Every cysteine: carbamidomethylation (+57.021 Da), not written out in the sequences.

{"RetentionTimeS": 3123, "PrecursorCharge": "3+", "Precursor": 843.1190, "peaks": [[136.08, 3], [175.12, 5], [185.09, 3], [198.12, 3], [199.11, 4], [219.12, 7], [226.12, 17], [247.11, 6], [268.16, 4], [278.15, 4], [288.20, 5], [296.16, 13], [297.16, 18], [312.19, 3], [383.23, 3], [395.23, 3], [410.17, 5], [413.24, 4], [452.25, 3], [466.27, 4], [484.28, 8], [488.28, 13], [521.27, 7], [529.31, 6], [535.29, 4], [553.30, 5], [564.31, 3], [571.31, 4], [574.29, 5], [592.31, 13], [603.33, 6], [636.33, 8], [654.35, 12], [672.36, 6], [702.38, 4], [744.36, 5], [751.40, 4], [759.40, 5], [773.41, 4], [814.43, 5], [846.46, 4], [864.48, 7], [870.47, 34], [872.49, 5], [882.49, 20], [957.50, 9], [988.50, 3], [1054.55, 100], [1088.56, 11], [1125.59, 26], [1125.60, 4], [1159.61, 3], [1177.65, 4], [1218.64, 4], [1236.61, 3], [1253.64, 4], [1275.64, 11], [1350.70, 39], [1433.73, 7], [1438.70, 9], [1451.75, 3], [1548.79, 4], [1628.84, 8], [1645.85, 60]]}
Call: TPTLASTPIPPTPQAPSPAVDAEIR, 98%
Calculated mass: 2526.3330 Da
Precursor mass error: +0.9 ppm
Explained intensity: 81%
Bond coverage: 19 of 24
Observed mass: 2526.335 Da
Order not shown by the fragments: T1-P2, T3-L4, P8-I9, V20-D21, A22-E23
Identified fragments:
175.12,y1
288.20,y2
488.28,y4
702.38,y6
773.41,y7
870.47,y8
957.50,y9
1054.55,y10
1125.59,y11
1253.64,y12
1350.70,y13
1451.75,y14
1548.79,y15
1645.85,y16
199.11,b2
413.24,b4
484.28,b5
571.31,b6
672.36,b7
882.49,b9
1177.65,b12
1236.61,y12-NH3
1433.73,y14-H2O
1628.84,y16-NH3
814.43,y16-H2O^2+
395.23,b4-H2O
466.27,b5-H2O
553.30,b6-H2O
654.35,b7-H2O
751.40,b8-H2O
864.48,b9-H2O
185.09,int(PS)
198.12,int(PQ-CO)
226.12,int(PQ)
268.16,int(PAV)
278.15,int(PPT-H2O)
296.16,int(PPT)
297.16,int(PQA)
312.19,int(PTL)
452.25,int(PSPAV)
521.27,int(PPTPQ)
592.31,int(PPTPQA)
Probable co-eluting peptide: M(+15.99)VYWTDITEPSIGR [z=2] - b2 247.11, b3 410.17, y5 529.31, y7 759.40, y10 1088.56

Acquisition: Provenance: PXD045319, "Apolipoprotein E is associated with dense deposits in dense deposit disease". Taxon: Homo sapiens. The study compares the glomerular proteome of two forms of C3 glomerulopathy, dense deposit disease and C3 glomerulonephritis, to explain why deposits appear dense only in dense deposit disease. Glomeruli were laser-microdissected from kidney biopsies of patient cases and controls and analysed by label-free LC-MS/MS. Experimental condition: material: laser-microdissected glomeruli (FFPE kidney biopsy). The proteins had been digested by trypsin.